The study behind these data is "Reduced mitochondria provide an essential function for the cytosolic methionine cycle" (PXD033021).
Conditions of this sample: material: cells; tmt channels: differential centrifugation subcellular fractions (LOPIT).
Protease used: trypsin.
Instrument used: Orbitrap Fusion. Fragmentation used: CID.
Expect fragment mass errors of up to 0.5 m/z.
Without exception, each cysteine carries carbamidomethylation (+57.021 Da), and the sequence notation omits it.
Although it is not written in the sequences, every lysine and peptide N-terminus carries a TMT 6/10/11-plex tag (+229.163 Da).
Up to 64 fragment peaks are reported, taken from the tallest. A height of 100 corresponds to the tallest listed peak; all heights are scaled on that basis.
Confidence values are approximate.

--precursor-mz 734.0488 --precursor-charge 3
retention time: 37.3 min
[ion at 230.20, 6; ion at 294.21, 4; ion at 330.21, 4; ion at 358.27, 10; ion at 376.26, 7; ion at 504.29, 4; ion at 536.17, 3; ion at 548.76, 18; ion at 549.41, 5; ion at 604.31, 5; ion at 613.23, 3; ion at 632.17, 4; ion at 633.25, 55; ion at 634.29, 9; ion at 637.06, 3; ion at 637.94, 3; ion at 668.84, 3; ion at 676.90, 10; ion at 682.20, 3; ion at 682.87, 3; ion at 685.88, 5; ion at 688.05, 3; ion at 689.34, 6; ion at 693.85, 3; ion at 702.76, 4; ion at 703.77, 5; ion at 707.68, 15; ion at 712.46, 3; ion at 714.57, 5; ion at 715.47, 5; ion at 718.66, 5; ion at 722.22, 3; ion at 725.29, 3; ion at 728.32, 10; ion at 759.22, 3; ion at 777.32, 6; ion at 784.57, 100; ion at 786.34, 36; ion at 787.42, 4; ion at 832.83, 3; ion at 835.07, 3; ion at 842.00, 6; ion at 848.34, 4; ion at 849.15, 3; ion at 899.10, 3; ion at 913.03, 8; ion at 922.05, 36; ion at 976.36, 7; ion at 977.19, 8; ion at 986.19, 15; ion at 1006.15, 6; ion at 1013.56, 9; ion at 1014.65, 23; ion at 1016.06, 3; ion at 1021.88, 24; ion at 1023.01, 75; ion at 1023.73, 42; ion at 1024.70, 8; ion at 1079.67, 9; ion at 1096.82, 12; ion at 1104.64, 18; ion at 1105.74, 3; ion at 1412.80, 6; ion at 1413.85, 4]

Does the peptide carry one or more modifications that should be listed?
No.

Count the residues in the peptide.
Length: 16 residues.

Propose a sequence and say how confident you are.
QCDGSAQQPGRPGQQK, high, 99%

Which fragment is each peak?
m/z 330.21: a1
m/z 358.27: b1 or y1-H2O
m/z 376.26: y1
m/z 504.29: y2
m/z 548.76: y8++
m/z 633.25: b3
m/z 634.29: b3 13C
m/z 676.90: y10++
m/z 689.34: y4
m/z 707.68: b11++
m/z 712.46: y11++
m/z 728.32: precursor-H2O+++
m/z 777.32: b5
m/z 784.57: y13++
m/z 786.34: y5
m/z 787.42: y5 13C
m/z 842.00: y14++
m/z 848.34: b6
m/z 913.03: b15++ or y15-H2O++
m/z 922.05: y15++
m/z 976.36: b7
m/z 1079.67: y8-NH3
m/z 1096.82: y8
m/z 1104.64: b8
m/z 1105.74: b8 13C

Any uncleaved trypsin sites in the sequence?
No missed cleavages.

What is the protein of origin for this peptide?
DNA replication licensing factor MCM5 (PAPYR_8295, A0ABQ8UED9), residues 183 to 198.

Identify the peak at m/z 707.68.
m/z 707.68 is due to b11++, that is, the first 11 residues (QCDGSAQQPGR), charge 2+.